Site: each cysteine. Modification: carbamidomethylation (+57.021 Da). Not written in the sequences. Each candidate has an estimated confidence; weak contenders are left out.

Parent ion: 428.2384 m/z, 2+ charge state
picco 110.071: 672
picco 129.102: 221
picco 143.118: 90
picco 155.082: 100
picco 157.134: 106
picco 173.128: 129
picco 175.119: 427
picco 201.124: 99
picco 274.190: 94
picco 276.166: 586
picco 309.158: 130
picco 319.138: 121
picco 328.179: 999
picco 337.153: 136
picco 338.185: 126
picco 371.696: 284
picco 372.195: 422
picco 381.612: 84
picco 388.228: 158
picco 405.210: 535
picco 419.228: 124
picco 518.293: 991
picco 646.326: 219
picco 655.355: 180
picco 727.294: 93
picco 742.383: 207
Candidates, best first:
1. LSHIETR, probability 99%
PTMs: none
Chemical formula: C36H62N12O12
Mass error: +1.4 ppm
Intensity explained: 73%
Backbone bonds with an ion: 6 of 6
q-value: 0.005
Protein's organism: Mus musculus
Termini: one end was not made by the enzyme
Fragment annotation: 175.119: y1; 276.166: y2; 405.210: y3; 518.293: y4; 655.355: y5; 328.179: y5^2; 742.383: y6; 371.696: y6^2; 201.124: b2; 338.185: b3; 173.128: a2; 419.228: precursor-H2O^2; 110.071: imm H

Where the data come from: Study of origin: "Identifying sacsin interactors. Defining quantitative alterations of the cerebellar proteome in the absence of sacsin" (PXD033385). Species in the dataset: Homo sapiens and Mus musculus. Digest: trypsin. Fragmentation was done with HCD.